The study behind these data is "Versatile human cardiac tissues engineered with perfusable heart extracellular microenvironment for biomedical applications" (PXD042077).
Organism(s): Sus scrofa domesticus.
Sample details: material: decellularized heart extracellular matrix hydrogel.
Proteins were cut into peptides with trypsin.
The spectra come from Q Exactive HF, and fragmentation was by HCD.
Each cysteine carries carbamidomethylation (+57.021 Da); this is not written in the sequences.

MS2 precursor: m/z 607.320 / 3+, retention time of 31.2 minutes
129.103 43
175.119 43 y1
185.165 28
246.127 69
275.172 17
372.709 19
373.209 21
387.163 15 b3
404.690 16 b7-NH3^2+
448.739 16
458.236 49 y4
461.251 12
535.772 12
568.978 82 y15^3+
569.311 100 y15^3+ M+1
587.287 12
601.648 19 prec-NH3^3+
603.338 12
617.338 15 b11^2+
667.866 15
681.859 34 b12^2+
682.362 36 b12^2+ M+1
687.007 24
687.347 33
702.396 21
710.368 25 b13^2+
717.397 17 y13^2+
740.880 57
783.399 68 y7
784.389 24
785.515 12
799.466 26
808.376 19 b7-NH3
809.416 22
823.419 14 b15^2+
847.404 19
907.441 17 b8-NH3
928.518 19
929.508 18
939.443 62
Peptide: DRDGRPQVLPVEGPER, very likely
Mods: none; Chemical formula: C76H126N26O26; Bonds covered: 7 of 15; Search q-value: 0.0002; Measured neutral mass: 1818.938 Da; Stretches of unproven order: R2-D3, G4-L9, P10-V11, P14-E15